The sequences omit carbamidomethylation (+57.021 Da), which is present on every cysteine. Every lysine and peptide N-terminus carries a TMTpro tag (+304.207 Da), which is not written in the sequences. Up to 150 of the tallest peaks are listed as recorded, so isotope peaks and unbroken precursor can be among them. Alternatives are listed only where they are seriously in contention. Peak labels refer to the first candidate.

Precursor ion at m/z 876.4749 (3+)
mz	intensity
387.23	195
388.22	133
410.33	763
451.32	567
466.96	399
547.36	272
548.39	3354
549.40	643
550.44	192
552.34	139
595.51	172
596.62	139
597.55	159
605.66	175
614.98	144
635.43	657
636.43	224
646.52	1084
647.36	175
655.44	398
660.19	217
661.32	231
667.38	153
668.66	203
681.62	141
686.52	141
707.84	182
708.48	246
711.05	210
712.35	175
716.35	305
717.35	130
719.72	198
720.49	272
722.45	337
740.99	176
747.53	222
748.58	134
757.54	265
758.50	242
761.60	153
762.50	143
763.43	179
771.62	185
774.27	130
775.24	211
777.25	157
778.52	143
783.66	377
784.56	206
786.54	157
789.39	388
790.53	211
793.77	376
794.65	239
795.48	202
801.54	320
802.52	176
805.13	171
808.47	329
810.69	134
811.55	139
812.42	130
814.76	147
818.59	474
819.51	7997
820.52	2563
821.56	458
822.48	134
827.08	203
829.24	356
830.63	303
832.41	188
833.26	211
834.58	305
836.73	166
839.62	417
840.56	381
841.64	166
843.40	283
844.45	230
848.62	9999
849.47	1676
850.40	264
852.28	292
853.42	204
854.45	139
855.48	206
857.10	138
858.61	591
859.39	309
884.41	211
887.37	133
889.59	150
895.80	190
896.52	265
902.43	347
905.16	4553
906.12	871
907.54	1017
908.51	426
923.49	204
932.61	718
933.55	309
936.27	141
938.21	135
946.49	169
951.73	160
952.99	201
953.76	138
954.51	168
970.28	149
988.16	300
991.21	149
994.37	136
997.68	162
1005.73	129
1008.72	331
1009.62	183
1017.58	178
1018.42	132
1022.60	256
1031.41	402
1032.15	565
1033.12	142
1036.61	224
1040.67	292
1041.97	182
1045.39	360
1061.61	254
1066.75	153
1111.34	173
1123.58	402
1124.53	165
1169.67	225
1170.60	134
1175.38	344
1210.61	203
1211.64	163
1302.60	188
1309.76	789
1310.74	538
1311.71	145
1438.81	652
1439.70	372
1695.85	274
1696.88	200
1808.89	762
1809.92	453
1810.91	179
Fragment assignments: 848.62 b(12)++; 819.51 y(5); 905.16 b(13)++; 548.39 y(2); 820.52 y(5) M+1; 646.52 b(9)-H2O++; 907.54 b(5); 1309.76 b(9); 1808.89 b(13); 932.61 y(6); 635.43 y(3); 1438.81 b(10); 549.40 y(2) M+1; 451.32 y(1); 1310.74 b(9) M+1; 1809.92 b(13) M+1; 908.51 b(5) M+1; 1123.58 b(7); 655.44 b(9)++; 1439.70 b(10) M+1; 722.45 y(4); 1008.72 b(6); 808.47 b(4); 933.55 y(6) M+1; 1040.67 b(16)++; 1695.85 b(12); 547.36 b(2); 1061.61 y(7); 661.32 b(3); 636.43 y(3) M+1; 1210.61 b(8); 1696.88 b(12) M+1; 1009.62 b(6) M+1; 1124.53 b(7) M+1; 1211.64 b(8) M+1
Top hit: ELNFVTDSVEQELPSSPK
Reliability: very strong
Theoretical neutral mass: 2626.3987 Da | Intensity explained: 60% | Bonds covered: 16 of 17 | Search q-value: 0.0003 | Taxon: Homo sapiens | Precursor neutral mass: 2626.403 Da | Order not fixed by the main ion series: E1-L2

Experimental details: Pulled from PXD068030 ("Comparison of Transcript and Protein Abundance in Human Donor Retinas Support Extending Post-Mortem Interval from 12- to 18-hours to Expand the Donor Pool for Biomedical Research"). Species sampled: Homo sapiens. Recorded for this sample: material: retina (macular punch inferior to fovea); mixed in multiplex: post-mortem interval 12 h and 18 h, 7 donors; fraction: high pH fraction 23% acetonitrile. Protein cleavage by trypsin. Fragmentation: CID; instrument: Orbitrap Eclipse. MS2 resolution: low (0.5 m/z tolerance).